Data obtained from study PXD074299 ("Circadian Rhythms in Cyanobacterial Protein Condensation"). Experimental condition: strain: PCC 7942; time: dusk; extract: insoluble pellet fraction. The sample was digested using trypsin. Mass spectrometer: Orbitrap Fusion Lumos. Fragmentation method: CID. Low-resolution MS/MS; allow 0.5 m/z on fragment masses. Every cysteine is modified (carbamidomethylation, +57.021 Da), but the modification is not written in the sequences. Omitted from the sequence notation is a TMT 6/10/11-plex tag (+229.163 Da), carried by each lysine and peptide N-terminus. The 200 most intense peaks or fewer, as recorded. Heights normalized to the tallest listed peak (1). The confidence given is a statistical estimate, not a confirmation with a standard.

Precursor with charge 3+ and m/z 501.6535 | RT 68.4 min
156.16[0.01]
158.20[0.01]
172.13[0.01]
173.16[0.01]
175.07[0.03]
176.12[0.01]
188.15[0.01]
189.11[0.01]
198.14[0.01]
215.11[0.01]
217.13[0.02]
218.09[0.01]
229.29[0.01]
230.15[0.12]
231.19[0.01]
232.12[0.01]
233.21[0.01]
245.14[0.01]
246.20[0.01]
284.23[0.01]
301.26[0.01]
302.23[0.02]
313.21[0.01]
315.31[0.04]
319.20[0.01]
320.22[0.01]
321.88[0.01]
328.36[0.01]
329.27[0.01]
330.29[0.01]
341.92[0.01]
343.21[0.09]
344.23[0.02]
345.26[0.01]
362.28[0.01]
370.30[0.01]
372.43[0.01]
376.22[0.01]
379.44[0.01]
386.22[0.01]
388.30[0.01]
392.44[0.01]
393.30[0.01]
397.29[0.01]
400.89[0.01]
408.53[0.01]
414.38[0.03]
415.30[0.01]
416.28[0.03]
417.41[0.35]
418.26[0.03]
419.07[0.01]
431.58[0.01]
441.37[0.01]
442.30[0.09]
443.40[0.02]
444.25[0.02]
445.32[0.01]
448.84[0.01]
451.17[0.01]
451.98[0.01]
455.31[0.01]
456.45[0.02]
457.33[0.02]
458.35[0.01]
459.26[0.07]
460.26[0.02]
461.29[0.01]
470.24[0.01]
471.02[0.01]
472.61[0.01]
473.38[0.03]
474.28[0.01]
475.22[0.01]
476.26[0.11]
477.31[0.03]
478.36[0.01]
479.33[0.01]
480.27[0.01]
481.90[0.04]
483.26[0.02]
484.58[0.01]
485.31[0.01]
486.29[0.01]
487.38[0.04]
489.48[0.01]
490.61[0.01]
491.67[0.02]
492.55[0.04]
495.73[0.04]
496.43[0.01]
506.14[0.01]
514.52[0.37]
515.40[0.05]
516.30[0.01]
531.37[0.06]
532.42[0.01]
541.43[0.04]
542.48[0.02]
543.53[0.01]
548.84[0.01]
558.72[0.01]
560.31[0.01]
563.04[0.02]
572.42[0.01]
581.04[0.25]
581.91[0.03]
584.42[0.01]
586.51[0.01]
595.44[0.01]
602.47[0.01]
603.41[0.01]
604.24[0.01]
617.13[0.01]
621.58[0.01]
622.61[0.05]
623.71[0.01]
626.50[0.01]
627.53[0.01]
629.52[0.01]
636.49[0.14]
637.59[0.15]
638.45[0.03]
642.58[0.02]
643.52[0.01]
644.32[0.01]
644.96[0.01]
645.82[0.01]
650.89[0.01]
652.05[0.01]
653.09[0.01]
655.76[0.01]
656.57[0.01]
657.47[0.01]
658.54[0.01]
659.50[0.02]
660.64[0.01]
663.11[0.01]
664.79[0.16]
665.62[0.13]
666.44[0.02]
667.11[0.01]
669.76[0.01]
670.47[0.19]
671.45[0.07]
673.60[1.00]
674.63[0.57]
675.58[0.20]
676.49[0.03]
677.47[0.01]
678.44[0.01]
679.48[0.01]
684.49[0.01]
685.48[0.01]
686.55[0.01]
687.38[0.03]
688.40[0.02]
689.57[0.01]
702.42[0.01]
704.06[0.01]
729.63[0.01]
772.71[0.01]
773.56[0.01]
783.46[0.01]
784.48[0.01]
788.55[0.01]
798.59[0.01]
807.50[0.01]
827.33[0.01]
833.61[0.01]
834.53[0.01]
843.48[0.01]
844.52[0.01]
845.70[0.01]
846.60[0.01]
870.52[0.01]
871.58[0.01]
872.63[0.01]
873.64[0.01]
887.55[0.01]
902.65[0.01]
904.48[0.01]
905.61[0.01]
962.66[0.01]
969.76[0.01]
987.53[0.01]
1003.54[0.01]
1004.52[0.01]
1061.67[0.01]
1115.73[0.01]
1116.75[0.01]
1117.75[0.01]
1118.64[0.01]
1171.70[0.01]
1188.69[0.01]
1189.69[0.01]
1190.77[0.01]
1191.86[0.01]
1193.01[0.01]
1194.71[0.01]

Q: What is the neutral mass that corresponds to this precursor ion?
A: 1501.939 Da; that is (m/z − 1.00728) times 3.

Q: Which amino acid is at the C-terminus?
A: That is arginine (R).

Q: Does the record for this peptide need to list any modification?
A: Negative.

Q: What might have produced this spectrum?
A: LVVEKPFGR, 0.99

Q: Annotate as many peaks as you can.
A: 514.52 is b(5)^2+; 417.41 is y(5)^2+; 581.04 is y(8)^2+; 670.47 is b(4); 664.79 is b(8)^2+; 636.49 is b(7)^2+; 476.26 is y(4); 343.21 is b(1); 442.30 is b(2); 671.45 is b(4) 13C; 459.26 is y(4)-NH3; 531.37 is y(7)^2+; 495.73 is precursor-H2O^3+; 541.43 is b(3); 315.31 is a(1); 481.90 is y(6)^2+; 175.07 is y(1); 477.31 is y(4) 13C; 414.38 is a(2); 460.26 is y(4)-NH3 13C; 542.48 is b(3) 13C; 443.40 is b(2) 13C

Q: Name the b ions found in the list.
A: b1, b2, b3, b4, b5, b7 and b8.

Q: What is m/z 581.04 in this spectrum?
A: The peak at m/z 581.04 is y(8)^2+: the last 8 residues (VVEKPFGR), charge 2+.